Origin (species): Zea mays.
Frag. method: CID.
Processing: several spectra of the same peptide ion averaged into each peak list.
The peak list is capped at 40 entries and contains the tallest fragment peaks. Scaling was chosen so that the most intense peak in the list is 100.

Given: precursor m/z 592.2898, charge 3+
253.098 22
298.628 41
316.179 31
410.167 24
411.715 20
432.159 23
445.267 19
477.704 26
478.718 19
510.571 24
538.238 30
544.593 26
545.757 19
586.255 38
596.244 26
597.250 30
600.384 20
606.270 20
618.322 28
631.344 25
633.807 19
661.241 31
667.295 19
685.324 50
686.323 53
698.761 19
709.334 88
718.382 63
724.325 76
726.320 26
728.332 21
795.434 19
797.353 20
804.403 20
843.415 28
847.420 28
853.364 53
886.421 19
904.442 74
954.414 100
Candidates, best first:
1) N(+0.98)HGIYVWGESWINAK (0.99)
Formula: C83H115N21O23
Theoretical neutral mass: 1773.8475 Da
Intensity explained: 27%
Cleavages seen: 7 of 14
Protein: Probable bifunctional methylthioribulose-1-phosphate dehydratase/enolase-phosphatase E1 (B4G0F3)
Location: 206-220
Organism: Zea mays
Order not fixed by the main ion series: N1-Y5, I12-K15
Labelled peaks:
  904.442 y8
  718.382 y6
  685.324 b6
  586.255 b5
  316.179 y5++
  847.420 y7
  631.344 y5
  445.267 y4
  886.421 y8-H2O
  545.757 y9++